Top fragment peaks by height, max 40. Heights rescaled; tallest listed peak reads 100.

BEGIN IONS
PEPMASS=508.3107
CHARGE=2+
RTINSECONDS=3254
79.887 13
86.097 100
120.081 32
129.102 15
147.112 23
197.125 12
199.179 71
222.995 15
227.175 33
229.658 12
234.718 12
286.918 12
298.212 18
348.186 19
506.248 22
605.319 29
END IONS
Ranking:
* LIAIVGTNSK: 99%
PTMs: none | Formula: C45H82N12O14 | Theoretical neutral mass: 1014.6073 Da | Mass error: -0.5 ppm | Cleavages seen: 5 of 9 | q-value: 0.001 | Protein: NADPH-dependent FMN reductase (SPD_1301, A0A0H2ZP54) | Residues: 4-13 | Protein's organism: Streptococcus pneumoniae | Observed mass: 1014.607 Da
Fragment ions: {"y1": 147.11, "y3": 348.19, "y6": 605.32, "b2": 227.18, "b3": 298.21, "y1-H2O": 129.10, "a2": 199.18, "immonium L/I": 86.10}

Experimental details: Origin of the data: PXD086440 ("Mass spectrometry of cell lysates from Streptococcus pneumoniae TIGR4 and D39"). Species in the dataset: Streptococcus pneumoniae TIGR4 and Streptococcus pneumoniae D39. The proteins had been digested by trypsin. Precursors were fragmented using HCD; instrument: Q Exactive HF.